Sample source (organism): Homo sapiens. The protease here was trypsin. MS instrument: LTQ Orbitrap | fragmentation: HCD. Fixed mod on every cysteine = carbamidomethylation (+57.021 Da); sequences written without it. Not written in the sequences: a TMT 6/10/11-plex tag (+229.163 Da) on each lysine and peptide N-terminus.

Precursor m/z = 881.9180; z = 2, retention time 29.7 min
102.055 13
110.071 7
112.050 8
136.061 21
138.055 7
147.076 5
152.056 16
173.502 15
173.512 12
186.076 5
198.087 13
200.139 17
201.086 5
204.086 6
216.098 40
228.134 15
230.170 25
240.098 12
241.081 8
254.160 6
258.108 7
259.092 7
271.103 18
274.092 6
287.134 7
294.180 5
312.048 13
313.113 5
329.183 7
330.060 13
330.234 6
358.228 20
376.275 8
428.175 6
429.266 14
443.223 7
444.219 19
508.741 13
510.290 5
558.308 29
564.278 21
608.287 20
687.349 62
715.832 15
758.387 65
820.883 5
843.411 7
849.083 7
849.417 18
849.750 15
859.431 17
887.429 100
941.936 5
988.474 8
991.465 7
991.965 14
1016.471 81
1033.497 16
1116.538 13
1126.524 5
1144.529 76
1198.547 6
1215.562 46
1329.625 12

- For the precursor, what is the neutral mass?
  Result 1761.821 Da; calc: (m/z − 1.00728) × 2.

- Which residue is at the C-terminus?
  That is alanine (A).

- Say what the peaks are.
  358.228 [b1], 429.266 [b2], 558.308 [b3], 687.349 [b4], 758.387 [b5], 887.429 [b6], 1016.471 [b7], 1144.529 [b8], 1126.524 [b8-H2O], 330.234 [a1], 859.431 [a6], 988.474 [a7], 1116.538 [a8], 198.087 [int(QS-H2O)], 200.139 [int(NL-CO)], 201.086 [int(AE)], 216.098 [int(QS)], 228.134 [int(NL)], 240.098 [int(EQ-H2O)], 241.081 [int(EE-H2O)], 258.108 [int(EQ)], 259.092 [int(EE)], 329.183 [int(TNL)], 443.223 [int(NTNL)], 102.055 [immonium E], 230.170 [cleaved tag]

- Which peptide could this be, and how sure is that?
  {"QAEEAEEQSNTNLA": "confident"}

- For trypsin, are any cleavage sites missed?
  Zero.

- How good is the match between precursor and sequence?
  Theoretical m/z = 881.9183, thus error = -0.3 ppm.

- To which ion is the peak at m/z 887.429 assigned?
  What appears at m/z 887.429 is b6, namely the first 6 residues (QAEEAE), charge 1+.

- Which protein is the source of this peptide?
  Myosin-2 (MYH2, Q9UKX2), residues 1887 to 1900.